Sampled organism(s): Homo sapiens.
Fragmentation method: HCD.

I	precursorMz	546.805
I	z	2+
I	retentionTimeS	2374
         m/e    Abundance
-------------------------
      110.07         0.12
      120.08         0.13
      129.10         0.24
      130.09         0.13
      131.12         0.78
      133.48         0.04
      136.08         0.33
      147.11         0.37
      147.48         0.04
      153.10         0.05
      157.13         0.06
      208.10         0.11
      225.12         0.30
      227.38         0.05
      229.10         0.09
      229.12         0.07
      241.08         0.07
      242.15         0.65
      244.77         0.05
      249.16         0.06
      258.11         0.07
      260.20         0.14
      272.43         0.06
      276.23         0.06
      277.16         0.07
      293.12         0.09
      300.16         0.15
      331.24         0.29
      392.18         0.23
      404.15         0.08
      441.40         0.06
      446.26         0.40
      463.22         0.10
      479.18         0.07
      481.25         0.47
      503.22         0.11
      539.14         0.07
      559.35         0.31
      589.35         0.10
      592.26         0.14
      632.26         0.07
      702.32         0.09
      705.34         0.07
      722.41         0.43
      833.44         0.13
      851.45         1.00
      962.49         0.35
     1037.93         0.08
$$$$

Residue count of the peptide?
9 residues in total.

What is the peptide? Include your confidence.
LQEYLDAIK
Est. probability: 90%

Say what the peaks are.
129.10 [y1-H2O+] | 130.09 [y1-NH3+] | 136.08 [imm Y] | 147.11 [y1+] | 225.12 [b2-NH3+] | 242.15 [b2+] | 249.16 [int. YL-CO] | 258.11 [int. QE] | 260.20 [y2+] | 277.16 [int. YL] | 293.12 [int. EY] | 300.16 [int. LDA] | 331.24 [y3+] | 392.18 [int. YLD] | 446.26 [y4+] | 463.22 [int. YLDA] | 481.25 [y8-H2O++] | 559.35 [y5+] | 722.41 [y6+] | 833.44 [y7-H2O+] | 851.45 [y7+] | 962.49 [y8-NH3+]